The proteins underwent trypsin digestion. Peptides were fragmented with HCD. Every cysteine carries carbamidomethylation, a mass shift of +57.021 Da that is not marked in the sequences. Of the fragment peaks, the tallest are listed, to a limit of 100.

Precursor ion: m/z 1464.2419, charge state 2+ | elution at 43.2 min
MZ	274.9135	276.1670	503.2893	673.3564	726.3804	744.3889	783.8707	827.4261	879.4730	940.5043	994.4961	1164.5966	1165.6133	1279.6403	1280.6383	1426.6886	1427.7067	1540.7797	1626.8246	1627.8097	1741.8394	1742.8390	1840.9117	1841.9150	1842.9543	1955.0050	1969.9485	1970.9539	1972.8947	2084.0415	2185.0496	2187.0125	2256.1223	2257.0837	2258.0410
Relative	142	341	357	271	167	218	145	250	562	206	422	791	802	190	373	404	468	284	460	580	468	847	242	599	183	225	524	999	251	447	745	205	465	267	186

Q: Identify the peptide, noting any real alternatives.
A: VLSSSAQATIEVDSLFDGIDYNVNITR
Match probability: 99%

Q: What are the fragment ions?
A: 276.1670 y2; 503.2893 y4; 673.3564 b7; 726.3804 b8-H2O; 744.3889 b8; 827.4261 b9-H2O; 879.4730 y7; 940.5043 b10-H2O; 994.4961 y8; 1164.5966 y10; 1279.6403 y11; 1426.6886 y12; 1626.8246 y14; 1741.8394 y15; 1742.8390 y15 isotope; 1840.9117 y16; 1969.9485 y17; 1970.9539 y17 isotope

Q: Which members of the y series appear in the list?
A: y2, y4, y7, y8, y10, y11, y12, y14, y15, y16 and y17.

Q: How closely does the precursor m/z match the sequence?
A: Referenced to the computed m/z of 1464.2353, the error is +4.5 ppm.